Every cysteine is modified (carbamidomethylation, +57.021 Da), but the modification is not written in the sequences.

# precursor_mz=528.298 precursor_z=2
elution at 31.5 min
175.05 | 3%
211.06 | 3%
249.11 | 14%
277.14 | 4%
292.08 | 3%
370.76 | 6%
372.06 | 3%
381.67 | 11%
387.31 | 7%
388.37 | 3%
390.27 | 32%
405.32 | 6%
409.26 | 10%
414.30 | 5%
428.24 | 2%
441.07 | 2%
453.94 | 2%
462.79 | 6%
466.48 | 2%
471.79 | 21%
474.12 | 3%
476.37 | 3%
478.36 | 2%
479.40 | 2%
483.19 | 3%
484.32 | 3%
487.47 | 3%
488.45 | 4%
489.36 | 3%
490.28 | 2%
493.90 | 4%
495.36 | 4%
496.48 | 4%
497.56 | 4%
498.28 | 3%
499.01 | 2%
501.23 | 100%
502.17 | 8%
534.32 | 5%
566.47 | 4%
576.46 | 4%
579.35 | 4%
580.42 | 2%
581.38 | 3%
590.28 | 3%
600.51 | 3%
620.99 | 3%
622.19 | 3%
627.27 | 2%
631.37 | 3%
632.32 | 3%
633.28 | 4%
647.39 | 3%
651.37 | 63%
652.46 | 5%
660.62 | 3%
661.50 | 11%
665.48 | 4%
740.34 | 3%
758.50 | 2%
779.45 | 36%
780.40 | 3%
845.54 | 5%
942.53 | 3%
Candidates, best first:
#1 LYKELYAR - 99%
PTMs: none
Elemental formula: C50H78N12O13
Bond coverage: 6 of 7
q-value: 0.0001
Neutral mass: 1054.581 Da
Fragment matches: 175.05: y1; 249.11: a2; 277.14: b2; 381.67: y6-H2O^2+ or y6-NH3^2+; 387.31: b3-H2O; 390.27: y6^2+; 405.32: b3; 409.26: y3; 471.79: y7^2+; 534.32: b4; 647.39: b5; 651.37: y5; 652.46: y5 isotope; 779.45: y6; 780.40: y6 isotope; 942.53: y7

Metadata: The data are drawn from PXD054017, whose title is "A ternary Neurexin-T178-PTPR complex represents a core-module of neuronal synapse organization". Organisms in this study: Mus musculus and Rattus norvegicus. The sample: material: brain membrane fraction; genotype: NRX3 knockout; treatment: affinity purification with anti-NRX3; method: Orbitrap Elite, CID top10. Protease: trypsin. Ions fragmented via CID. Fragments were measured at unit resolution, so match them within 0.5 m/z.